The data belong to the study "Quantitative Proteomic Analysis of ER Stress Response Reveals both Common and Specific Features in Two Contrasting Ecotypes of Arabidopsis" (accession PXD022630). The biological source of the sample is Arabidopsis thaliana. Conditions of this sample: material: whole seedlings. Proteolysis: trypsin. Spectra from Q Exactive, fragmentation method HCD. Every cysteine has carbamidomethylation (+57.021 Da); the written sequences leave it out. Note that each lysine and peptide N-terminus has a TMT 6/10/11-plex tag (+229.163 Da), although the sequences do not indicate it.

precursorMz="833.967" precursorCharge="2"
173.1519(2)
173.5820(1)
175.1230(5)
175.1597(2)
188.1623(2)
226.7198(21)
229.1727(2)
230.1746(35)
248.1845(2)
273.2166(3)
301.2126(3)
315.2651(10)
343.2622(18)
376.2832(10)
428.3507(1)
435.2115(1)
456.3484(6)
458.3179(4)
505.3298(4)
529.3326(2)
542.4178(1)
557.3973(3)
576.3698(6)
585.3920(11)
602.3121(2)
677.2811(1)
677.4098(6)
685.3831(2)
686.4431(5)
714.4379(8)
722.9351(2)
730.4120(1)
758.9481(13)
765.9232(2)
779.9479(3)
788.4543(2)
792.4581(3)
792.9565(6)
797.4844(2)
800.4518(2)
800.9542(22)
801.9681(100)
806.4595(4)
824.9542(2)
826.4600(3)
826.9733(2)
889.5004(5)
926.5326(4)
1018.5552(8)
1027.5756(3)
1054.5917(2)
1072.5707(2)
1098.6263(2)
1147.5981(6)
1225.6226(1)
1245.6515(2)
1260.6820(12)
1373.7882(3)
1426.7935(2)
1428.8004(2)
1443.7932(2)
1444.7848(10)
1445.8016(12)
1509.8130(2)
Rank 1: ILEEM[Oxidation]ETAEK
P(correct): 0.99
Calculated monoisotopic mass: 1665.8901 Da | Bond coverage: 9 of 9 | Neutral mass: 1665.919 Da | Residues whose order the peaks leave open: none
Peak labels: 376.2832 (y1 +K), 505.3298 (y2 +E), 576.3698 (y3 +A), 677.4098 (y4 +T), 806.4595 (y5 +E), 343.2622 (b1 +I), 456.3484 (b2 +L), 585.3920 (b3 +E), 714.4379 (b4 +E), 788.4543 (y5-H2O), 889.5004 (y6-CH4SO), 1018.5552 (y7-CH4SO), 1147.5981 (y8-CH4SO), 1260.6820 (y9-CH4SO), 797.4844 (b5-CH4SO), 926.5326 (b6-CH4SO), 1027.5756 (b7-CH4SO), 315.2651 (a1), 428.3507 (a2), 557.3973 (a3), 686.4431 (a4), 801.9681 (precursor-CH4SO 2+), 824.9542 (precursor-H2O 2+), 230.1746 (tag ion)